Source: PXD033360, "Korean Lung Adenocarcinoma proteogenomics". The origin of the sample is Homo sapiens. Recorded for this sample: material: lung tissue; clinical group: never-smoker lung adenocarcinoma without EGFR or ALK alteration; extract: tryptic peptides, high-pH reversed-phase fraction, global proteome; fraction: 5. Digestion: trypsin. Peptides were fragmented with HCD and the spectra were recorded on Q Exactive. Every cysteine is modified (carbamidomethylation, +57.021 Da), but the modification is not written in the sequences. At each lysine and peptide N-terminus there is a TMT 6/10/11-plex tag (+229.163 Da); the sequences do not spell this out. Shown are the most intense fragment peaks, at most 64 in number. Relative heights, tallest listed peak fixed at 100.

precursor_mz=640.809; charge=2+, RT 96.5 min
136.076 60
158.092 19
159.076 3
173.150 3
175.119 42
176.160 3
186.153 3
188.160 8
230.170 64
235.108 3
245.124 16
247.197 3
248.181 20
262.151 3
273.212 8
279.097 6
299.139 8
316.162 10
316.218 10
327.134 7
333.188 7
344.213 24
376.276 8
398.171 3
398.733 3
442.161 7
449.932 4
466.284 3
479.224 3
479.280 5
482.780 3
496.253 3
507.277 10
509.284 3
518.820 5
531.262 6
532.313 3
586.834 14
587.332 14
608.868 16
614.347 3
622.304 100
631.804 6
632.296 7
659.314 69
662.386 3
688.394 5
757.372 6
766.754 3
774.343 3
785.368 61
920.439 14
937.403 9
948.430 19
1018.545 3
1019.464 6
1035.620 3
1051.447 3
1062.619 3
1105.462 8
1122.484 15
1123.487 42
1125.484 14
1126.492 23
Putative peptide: NYDYYASR
How sure: 99%
Mods: only the fixed ones
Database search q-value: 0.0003
Order not fixed by the main ion series: none
Fragment assignments: 622.304 = b3 | 659.314 = y5 | 230.170 = cleaved tag | 785.368 = b4 | 136.076 = imm. Y | 175.119 = y1 | 344.213 = b1 | 948.430 = b5 | 158.092 = y1-NH3 | 245.124 = y2-NH3 | 920.439 = a5 | 507.277 = b2 | 316.218 = a1 | 316.162 = y3-NH3 | 937.403 = y7 | 299.139 = internal YY-CO | 632.296 = precursor-NH3²⁺ | 442.161 = internal YDY | 333.188 = y3 | 327.134 = internal YY | 1019.464 = b6 | 757.372 = a4 | 631.804 = precursor-H2O²⁺ | 279.097 = internal YD | 479.280 = a2 | 262.151 = y2 | 159.076 = internal AS | 496.253 = y4 | 398.171 = internal YYA | 479.224 = y4-NH3 | 774.343 = y6 | 235.108 = internal YA